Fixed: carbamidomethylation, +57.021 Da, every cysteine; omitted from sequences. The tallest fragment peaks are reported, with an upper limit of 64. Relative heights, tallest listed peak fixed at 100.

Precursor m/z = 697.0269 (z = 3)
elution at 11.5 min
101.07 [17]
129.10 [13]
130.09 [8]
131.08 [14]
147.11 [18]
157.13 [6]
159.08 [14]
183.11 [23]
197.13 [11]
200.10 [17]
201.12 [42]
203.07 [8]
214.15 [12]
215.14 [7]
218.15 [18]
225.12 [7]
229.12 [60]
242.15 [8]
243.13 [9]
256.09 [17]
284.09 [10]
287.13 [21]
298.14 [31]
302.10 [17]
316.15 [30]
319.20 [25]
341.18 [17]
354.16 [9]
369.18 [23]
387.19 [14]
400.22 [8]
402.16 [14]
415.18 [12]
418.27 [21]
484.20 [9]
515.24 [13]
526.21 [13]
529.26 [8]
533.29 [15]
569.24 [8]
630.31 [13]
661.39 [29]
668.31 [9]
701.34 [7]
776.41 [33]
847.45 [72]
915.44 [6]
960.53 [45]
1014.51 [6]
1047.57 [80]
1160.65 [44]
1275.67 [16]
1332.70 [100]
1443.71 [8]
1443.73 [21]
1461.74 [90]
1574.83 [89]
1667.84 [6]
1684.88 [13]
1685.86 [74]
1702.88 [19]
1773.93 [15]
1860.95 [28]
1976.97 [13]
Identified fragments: 147.11 (y1+); 218.15 (y2+); 319.20 (y3+); 418.27 (y4+); 533.29 (y5+); 661.39 (y6+); 776.41 (y7+); 847.45 (y8+); 960.53 (y9+); 1047.57 (y10+); 1160.65 (y11+); 1275.67 (y12+); 1332.70 (y13+); 1461.74 (y14+); 1574.83 (y15+); 1702.88 (y16+); 1773.93 (y17+); 1860.95 (y18+); 229.12 (b2+); 316.15 (b3+); 387.19 (b4+); 515.24 (b5+); 129.10 (y1-H2O+); 130.09 (y1-NH3+); 1443.73 (y14-H2O+); 1684.88 (y16-H2O+); 1685.86 (y16-NH3+); 298.14 (b3-H2O+); 369.18 (b4-H2O+); 201.12 (a2+); 131.08 (internal SA-CO); 159.08 (internal SA); 200.10 (internal AQ); 203.07 (internal DS); 214.15 (internal QL-CO); 215.14 (internal LE-CO); 225.12 (internal LE-H2O); 242.15 (internal QL); 243.13 (internal LE); 284.09 (internal EGD-H2O); 287.13 (internal SAQ); 302.10 (internal EGD); 400.22 (internal SAQL); 402.16 (internal DSAQ); 415.18 (internal LEGD); 101.07 (imm(Q))
Match: LDSAQLEGDLSLADKDVTAK (near certain, 99%)
Modifications: none | Formula: C88H149N23O35 | Calculated mass: 2088.0586 Da | Precursor mass error: +0.1 ppm | Explained intensity: 87% | Bond coverage: 18 of 19 | Neutral mass: 2088.059 Da

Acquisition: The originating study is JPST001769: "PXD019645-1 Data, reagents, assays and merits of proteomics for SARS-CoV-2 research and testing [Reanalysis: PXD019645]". Proteins were subjected to digestion with trypsin. The instrument used was Orbitrap Fusion Lumos.